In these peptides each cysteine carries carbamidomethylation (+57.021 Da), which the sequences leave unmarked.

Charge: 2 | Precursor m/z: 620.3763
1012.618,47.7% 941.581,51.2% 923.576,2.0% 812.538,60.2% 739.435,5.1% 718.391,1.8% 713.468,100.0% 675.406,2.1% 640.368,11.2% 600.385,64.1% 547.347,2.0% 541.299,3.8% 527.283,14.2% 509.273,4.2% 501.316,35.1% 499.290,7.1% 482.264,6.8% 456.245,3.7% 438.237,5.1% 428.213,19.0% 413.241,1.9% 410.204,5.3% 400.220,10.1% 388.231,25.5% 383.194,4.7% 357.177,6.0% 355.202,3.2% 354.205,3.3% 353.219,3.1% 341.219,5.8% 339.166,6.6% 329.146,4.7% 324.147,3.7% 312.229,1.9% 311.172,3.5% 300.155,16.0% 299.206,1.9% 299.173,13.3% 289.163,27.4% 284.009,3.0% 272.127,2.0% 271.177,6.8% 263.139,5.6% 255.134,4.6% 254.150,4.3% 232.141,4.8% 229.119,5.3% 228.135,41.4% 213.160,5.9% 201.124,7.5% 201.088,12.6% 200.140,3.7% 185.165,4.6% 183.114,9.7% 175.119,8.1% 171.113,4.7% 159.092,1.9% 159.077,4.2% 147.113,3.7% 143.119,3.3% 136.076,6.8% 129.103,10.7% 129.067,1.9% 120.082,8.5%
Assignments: y7 (713.468); y6 (600.385); y8 (812.538); y9 (941.581); y10 (1012.618); b3 (228.135); y5 (501.316); y3 (289.163); y4 (388.231); b5 (428.213); int VAE (300.155); b6 (527.283); b4 (299.173); int AE (201.088); b7 (640.368); a5 (400.220); y1 (175.119); int EV-CO (201.124); a6 (499.290); a4 (271.177); int GVAE (357.177); int VI (213.160); int EV (229.119); b5-H2O (410.204); b8 (739.435); y2 (232.141); int VA (171.113); int VI-CO (185.165); b6-H2O (509.273); a3 (200.140); int VA-CO (143.119); y11-H2O^2 (547.347); y9-H2O (923.576); int AEVI (413.241); b2 (129.067); int VIV (312.229)
Sequence: AGVAEVIVLVGGR
Chance of being right: 99%
Mods: none; Error: +2.7 ppm; Protein match: Kelch-like protein 29 (KLHL29, Q96CT2); Position in protein: 580-592; Organism: Homo sapiens

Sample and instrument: Derived from Homo sapiens. MS/MS fragmentation: HCD.